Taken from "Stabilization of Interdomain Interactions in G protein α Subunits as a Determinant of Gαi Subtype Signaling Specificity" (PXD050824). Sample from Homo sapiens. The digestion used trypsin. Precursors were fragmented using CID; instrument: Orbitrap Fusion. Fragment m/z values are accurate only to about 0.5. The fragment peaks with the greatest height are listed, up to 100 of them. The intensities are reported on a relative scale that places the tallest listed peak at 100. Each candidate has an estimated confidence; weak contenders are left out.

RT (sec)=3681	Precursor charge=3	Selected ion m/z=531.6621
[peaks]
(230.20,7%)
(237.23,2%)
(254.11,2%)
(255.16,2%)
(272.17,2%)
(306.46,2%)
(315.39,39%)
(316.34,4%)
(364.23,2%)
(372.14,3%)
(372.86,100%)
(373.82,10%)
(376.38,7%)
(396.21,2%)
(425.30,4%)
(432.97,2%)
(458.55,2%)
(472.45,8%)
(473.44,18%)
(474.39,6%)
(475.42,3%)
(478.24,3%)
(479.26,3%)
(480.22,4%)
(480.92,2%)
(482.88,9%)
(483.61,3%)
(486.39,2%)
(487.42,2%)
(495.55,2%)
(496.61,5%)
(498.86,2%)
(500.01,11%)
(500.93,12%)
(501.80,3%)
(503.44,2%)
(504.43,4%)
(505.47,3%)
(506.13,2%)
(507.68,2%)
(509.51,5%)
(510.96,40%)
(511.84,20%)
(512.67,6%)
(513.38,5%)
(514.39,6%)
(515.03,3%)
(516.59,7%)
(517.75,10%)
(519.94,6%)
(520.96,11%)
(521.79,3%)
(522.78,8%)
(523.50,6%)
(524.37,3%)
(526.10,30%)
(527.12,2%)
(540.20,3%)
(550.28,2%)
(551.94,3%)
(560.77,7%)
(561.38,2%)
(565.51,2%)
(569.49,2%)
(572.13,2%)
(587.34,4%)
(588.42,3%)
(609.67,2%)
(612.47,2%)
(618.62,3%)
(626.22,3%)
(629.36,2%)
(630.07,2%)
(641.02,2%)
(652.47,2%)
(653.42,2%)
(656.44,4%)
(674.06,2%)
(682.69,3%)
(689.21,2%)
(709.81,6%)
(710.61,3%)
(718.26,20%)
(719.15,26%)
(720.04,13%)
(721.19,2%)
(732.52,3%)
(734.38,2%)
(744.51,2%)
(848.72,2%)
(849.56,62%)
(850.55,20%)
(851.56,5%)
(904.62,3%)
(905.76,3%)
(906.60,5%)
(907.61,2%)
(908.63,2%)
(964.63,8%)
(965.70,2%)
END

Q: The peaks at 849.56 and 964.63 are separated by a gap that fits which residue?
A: The gap equals 115.07 and corresponds to aspartate (D), which has a residue mass of 115.03.

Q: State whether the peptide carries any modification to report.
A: The answer is yes: a TMT 6/10/11-plex tag on the N-terminus, a TMT 6/10/11-plex tag on K1 and a TMT 6/10/11-plex tag on K7.

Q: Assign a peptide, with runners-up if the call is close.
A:
1. (tmt)-K(tmt)FDDRPK(tmt) (95%)

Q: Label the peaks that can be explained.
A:
ion	m/z
y1	376.38
y2	473.44
y3 2+	315.39
y4	744.51
y4 2+	372.86
b3	849.56
b4	964.63
b4 2+	482.88
precursor-H2O 3+	526.10
y2 M+1	474.39
b3 M+1	850.55
b4 M+1	965.70

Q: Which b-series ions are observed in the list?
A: b3 and b4.

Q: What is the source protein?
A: FMR1-interacting protein NUFIP2 (NUFIP2, Q7Z417), residues 314 to 320.

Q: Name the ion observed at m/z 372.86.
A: At m/z 372.86: y4 2+, corresponding to the last 4 residues (DRPK), charge 2+.